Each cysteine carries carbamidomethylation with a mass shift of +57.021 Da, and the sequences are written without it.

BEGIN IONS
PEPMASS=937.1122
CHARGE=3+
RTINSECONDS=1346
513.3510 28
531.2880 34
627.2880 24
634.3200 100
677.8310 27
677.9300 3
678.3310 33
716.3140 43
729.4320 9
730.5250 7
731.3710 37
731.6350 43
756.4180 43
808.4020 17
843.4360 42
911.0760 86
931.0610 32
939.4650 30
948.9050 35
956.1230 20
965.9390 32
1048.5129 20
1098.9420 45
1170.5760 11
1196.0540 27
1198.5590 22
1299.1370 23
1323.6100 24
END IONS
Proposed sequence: AGSSGEQVQSPVAQESPPTESPQPATSR (90%)
Calculated monoisotopic mass: 2808.3162 Da
Precursor error: -0.5 ppm
Explained intensity: 35%
Protein match: Uncharacterized protein (CHLRE_02g145452v5, A8J0V9)
Precursor neutral mass: 2808.315 Da
Order not shown by the fragments: A1-V8, Q9-A13, Q14-E15, P18-E20, S21-Q23, P24-R28
Peak annotations: 634.32 y12++; 716.31 b8; 843.44 y8; 531.29 y5; 678.33 y13++ isotope; 677.83 y13++; 1198.56 b13; 1170.58 y11

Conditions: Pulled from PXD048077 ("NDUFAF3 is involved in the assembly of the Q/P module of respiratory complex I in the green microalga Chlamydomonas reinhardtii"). The sample was prepared from Chlamydomonas reinhardtii. Conditions of this sample: material: purified mitochondria; extract: immunoprecipitation eluate. Cleaved with trypsin. Mass spectrometer: Q Exactive.